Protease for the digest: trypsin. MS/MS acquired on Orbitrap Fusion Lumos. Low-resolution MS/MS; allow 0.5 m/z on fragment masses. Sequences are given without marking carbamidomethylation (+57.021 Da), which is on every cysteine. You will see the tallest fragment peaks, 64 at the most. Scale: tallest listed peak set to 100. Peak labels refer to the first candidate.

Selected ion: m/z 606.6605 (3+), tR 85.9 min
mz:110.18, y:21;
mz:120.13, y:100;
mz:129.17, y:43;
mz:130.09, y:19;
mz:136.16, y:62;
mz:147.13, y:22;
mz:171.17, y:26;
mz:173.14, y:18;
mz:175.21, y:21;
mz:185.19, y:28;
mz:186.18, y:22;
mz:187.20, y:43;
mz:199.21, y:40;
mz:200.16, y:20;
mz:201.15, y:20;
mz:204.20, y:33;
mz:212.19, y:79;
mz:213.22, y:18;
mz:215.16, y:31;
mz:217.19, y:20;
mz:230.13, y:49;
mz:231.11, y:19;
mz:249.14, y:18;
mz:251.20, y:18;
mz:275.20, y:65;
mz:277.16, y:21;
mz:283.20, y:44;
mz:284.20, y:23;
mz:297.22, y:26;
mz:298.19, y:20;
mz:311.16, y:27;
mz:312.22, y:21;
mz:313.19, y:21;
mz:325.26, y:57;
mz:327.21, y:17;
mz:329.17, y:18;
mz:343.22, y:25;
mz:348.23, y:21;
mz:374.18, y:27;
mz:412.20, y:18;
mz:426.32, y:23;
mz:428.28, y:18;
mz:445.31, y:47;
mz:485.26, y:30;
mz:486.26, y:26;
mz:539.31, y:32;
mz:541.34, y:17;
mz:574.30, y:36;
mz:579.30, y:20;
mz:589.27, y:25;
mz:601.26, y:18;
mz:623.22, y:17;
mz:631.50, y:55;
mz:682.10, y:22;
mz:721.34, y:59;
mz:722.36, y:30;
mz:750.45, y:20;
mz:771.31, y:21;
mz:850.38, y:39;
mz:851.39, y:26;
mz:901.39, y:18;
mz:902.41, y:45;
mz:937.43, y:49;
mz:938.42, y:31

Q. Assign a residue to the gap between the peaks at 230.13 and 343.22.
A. The gap amounts to 113.09; the matching residue is leucine or isoleucine (L/I) at residue mass 113.08.

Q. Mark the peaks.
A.
ion	m/z
immonium F	120.13
y(3)	275.20
y(7)	721.34
y(12)^2	631.50
y(9)	937.43
b(3)	230.13
y(5)	445.31
b(2) or y(1)-18	129.17
y(8)	850.38
y(6)	574.30
y(2)	204.20
b(6)-18	539.31
y(9) isotope	938.42
y(7) isotope	722.36
b(10)^2	485.26
y(4)	374.18
y(8) isotope	851.39
b(4)	343.22
y(1)	147.13
y(13)^2	682.10
b(8)-18	750.45
y(5)-17 or a(5)	428.28

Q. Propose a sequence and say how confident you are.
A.
* GATLLTPNLSEFEAVAGK, probability 99%

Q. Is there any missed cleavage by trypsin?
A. Zero.